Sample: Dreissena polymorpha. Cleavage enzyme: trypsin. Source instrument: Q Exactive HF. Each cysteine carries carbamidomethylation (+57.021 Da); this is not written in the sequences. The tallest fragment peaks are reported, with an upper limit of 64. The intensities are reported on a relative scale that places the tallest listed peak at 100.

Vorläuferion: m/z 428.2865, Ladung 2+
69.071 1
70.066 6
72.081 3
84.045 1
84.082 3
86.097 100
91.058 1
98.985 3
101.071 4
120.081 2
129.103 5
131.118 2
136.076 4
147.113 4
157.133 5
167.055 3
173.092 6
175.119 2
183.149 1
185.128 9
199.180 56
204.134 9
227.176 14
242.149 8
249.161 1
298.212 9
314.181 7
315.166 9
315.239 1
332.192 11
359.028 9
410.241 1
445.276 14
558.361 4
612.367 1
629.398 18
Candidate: LIAIIQGK 0.99
PTMs: none | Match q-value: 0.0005 | Organism: Dreissena polymorpha | Order not fixed by the main ion series: none
Fragment assignments:
- y1 +K, 147.113
- y2 +G, 204.134
- y3 +Q, 332.192
- y4 +I, 445.276
- y5 +I, 558.361
- y6 +A, 629.398
- b2 +LI, 227.176
- b3 +A, 298.212
- y1-H2O, 129.103
- y3-H2O, 314.181
- y3-NH3, 315.166
- y6-NH3, 612.367
- a2, 199.180
- internal-IA-CO, 157.133
- internal-IA, 185.128
- internal-IQ, 242.149
- Imm-Q-NH3, 84.045
- Imm-K-NH3, 84.082
- Imm-L/I, 86.097
- Imm-Q, 101.071